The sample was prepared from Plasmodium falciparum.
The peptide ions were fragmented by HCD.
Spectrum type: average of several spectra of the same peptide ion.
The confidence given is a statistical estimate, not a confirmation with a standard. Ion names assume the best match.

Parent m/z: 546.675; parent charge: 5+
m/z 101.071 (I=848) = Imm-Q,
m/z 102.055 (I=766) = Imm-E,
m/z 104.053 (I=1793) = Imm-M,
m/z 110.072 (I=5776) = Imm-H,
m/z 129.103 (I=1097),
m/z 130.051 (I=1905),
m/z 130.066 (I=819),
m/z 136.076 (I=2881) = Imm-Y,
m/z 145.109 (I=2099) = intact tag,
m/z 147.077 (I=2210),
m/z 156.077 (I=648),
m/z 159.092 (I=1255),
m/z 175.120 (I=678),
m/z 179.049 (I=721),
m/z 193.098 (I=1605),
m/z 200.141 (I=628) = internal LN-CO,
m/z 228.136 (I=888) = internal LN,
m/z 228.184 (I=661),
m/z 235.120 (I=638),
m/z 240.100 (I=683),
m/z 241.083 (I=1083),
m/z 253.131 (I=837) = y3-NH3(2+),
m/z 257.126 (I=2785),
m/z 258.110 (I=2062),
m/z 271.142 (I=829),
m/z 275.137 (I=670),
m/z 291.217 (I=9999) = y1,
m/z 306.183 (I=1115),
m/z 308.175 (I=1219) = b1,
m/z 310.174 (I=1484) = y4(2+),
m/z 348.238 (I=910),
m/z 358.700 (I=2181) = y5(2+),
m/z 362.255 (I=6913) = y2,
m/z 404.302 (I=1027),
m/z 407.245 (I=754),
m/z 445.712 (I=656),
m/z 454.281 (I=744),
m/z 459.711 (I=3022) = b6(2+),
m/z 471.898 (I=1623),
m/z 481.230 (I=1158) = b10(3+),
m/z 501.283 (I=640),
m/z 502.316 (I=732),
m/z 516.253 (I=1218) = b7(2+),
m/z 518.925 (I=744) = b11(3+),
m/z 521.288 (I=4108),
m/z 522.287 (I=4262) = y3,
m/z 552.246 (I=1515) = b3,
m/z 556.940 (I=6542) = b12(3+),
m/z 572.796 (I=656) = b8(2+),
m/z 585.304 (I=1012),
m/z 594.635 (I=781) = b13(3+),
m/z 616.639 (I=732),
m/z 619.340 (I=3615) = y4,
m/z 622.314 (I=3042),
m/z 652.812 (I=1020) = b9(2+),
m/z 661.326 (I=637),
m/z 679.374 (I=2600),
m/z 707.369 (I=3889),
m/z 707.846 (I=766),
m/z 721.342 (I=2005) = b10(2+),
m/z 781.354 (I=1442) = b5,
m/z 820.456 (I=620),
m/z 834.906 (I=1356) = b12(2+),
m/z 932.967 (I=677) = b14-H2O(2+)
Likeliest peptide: (itraq4)-YEDTQHILC(cam)HLNITMPPC(cam)AK(itraq4)
ID confidence: 99%
Mods: an iTRAQ 4-plex tag on the N-terminus, carbamidomethylation on C9, carbamidomethylation on C18 and an iTRAQ 4-plex tag on K20 | Formula: C113[13C]6H189N31[15N]2O34S3 | Share of listed intensity explained: 60% | Bond coverage: 16 of 19